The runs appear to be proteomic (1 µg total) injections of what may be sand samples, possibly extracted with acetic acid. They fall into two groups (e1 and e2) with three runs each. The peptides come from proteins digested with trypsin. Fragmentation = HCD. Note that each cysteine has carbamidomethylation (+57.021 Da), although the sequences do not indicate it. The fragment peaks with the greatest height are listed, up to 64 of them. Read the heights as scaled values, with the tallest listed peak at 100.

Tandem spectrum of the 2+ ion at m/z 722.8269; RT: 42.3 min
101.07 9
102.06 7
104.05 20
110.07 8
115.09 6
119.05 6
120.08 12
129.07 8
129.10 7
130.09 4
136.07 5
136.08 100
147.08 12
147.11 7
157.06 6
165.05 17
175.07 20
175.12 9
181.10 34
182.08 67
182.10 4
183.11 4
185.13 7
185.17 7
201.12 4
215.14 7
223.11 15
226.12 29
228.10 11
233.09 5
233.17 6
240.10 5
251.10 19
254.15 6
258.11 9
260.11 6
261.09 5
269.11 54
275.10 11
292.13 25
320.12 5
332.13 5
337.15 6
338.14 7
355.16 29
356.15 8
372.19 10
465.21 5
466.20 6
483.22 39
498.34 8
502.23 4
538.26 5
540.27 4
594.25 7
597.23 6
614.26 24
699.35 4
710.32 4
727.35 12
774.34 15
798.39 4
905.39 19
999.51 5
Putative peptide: YQPQEQMIASSY, probability 0.85; alternatively other, probability 0.15
Modified residues: none
Calculated mass: 1443.6340 Da
Explained intensity: 67%
Bond coverage: 5 of 11
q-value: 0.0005
Termini: one end was not made by the enzyme
Order not shown by the fragments: Y1-Q2, P3-Q6, I8-S10
Interpreted peaks:
101.07 9 immonium Q
102.06 7 immonium E
104.05 20 immonium M
110.07 8 ?
115.09 6 ?
119.05 6 ?
120.08 12 ?
129.07 8 ?
129.10 7 ?
130.09 4 ?
136.07 5 ?
136.08 100 immonium Y
147.08 12 SS-CO internal
147.11 7 ?
157.06 6 SS-H2O internal
165.05 17 ?
175.07 20 SS internal
175.12 9 ?
181.10 34 ?
182.08 67 y1
182.10 4 ?
183.11 4 ?
185.13 7 IA internal
185.17 7 ?
201.12 4 ?
215.14 7 ?
223.11 15 ?
226.12 29 QP internal
228.10 11 ?
233.09 5 ?
233.17 6 ?
240.10 5 QE-H2O internal
251.10 19 y2-H2O
254.15 6 ?
258.11 9 QE internal
260.11 6 QM internal
261.09 5 ?
269.11 54 y2
275.10 11 b2-NH3
292.13 25 b2
320.12 5 ?
332.13 5 ?
337.15 6 PQE-H2O internal
338.14 7 y3-H2O
355.16 29 PQE internal
356.15 8 ?
372.19 10 ?
465.21 5 ?
466.20 6 ?
483.22 39 QPQE internal
498.34 8 ?
502.23 4 EQMI internal
538.26 5 ?
540.27 4 y5
594.25 7 ?
597.23 6 ?
614.26 24 PQEQM internal
699.35 4 ?
710.32 4 ?
727.35 12 PQEQMI internal
774.34 15 b6
798.39 4 ?
905.39 19 b7
999.51 5 ?